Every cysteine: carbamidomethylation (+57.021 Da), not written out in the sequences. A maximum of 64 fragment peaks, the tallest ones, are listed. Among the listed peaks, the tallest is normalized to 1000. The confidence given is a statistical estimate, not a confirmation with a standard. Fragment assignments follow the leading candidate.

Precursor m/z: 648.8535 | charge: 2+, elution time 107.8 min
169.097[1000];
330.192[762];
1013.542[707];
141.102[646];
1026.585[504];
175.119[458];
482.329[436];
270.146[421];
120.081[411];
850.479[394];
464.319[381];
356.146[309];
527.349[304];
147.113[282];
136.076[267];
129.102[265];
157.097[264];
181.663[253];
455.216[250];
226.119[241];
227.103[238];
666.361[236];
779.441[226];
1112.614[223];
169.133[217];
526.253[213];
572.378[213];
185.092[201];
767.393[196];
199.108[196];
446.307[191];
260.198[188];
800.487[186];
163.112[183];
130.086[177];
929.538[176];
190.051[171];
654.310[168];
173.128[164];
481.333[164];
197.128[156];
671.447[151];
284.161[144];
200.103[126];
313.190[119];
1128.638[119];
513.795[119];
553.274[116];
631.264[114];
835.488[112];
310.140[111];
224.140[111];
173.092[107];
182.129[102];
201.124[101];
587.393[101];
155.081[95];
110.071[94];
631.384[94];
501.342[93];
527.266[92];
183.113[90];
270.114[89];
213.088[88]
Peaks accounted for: 175.119 y1, 553.274 y4, 666.361 y5, 779.441 y6, 850.479 y7, 1013.542 y8, 1112.614 y9, 185.092 b2, 284.161 b3, 157.097 a2, 136.076 imm Y
Proposed sequence: SPVYALINTYR [high, 99%]
Mods: none
Formula: C60H93N15O17
Calculated monoisotopic mass: 1295.6874 Da
Error: +3.9 ppm
Bonds covered: 7 of 10
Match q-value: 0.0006
Protein: Probable respiratory nitrate reductase (Beta chain) NarH (narH, O06560)
Taxon: Mycobacterium tuberculosis
Order not fixed by the main ion series: S1-P2, N8-Y10

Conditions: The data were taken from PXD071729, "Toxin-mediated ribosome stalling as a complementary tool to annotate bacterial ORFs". Sample origin: Mycobacterium tuberculosis H37Rv. The digest was prepared with trypsin. Acquisition was done on Orbitrap Eclipse.